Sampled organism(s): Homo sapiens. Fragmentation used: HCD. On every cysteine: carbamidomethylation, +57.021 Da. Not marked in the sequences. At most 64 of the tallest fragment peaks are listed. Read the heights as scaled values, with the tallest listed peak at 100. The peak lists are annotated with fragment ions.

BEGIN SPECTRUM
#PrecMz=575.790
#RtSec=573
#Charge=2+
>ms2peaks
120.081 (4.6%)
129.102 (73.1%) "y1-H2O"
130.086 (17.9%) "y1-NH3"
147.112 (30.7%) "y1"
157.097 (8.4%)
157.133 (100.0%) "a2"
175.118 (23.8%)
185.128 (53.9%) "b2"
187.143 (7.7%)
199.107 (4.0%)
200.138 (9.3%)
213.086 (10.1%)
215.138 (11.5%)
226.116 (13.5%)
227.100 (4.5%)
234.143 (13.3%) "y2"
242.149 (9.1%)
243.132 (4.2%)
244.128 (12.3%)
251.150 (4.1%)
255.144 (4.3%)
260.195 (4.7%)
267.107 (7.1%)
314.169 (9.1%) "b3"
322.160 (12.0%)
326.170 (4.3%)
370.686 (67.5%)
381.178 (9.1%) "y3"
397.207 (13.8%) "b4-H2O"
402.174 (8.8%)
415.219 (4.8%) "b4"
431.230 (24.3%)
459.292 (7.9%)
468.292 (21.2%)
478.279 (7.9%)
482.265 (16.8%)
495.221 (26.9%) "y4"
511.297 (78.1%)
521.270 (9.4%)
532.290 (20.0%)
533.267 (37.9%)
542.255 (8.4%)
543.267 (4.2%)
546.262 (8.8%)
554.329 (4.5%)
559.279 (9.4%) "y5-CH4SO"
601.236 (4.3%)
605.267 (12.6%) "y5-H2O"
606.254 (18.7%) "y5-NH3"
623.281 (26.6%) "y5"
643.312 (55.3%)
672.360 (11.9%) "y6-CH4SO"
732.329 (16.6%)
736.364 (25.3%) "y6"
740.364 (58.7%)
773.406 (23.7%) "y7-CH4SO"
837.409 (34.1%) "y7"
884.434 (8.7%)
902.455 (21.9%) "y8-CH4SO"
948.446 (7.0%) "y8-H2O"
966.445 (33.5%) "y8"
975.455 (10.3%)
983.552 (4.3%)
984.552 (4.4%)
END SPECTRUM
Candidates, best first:
1. ALETIQNM(ox)SK (very high, 99%)
Modifications: oxidation on M8; Chemical formula: C47H83N13O18S; Theoretical neutral mass: 1149.5700 Da; Share of listed intensity explained: 47%; Bonds covered: 8 of 9; Protein: 26S proteasome non-ATPase regulatory subunit 11 (PSMD11, O00231); Species: Homo sapiens; Order taken from the database: A1-L2